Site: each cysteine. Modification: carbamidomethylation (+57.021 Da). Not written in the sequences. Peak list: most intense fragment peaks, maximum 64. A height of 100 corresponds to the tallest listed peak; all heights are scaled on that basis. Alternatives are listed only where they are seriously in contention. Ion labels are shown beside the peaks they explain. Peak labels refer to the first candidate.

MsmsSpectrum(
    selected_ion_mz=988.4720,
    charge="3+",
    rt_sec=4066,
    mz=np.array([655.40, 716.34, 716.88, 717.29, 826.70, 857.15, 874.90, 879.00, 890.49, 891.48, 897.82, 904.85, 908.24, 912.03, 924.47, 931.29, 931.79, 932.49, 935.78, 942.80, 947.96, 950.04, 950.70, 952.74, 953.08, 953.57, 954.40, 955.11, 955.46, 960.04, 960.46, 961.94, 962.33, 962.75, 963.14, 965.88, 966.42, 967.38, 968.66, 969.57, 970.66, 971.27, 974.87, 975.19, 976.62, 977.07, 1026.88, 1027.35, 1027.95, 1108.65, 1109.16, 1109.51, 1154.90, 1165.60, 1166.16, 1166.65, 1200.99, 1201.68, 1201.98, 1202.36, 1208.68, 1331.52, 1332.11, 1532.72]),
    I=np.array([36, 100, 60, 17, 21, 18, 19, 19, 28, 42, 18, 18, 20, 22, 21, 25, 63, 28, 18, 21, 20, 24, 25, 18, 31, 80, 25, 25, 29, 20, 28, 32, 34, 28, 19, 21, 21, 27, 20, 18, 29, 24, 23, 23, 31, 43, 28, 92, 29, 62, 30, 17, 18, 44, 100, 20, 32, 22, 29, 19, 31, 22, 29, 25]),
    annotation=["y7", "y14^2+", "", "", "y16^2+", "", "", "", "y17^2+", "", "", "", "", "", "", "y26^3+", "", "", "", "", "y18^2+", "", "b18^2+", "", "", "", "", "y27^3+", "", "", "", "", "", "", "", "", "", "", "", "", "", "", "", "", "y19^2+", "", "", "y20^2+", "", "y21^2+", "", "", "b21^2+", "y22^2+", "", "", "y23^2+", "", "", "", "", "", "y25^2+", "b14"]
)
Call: TAENFANYTGDQGYPGGRFFDPLGLAGK, probability 90%
PTMs: none
Elemental formula: C134H191N35O42
Precursor mass error: +1.9 ppm
Intensity explained: 31%
Bonds covered: 14 of 27
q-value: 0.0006
Precursor neutral mass: 2962.394 Da
Residues the ladder does not order: N4-F5, G13-Y14, P15-R18, F19-D21, P22-K28

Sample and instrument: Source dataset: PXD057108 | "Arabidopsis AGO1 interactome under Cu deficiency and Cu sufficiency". Sample: Arabidopsis thaliana. Experimental condition: strain: Col-0; material: seedlings; time: 12 days growth; extract: Strep-Tactin affinity purification of TST-AGO1 complexes. Protein digestion was performed with trypsin. Mass spectrometer Orbitrap Fusion, fragmentation CID. Low-resolution MS/MS; allow 0.5 m/z on fragment masses.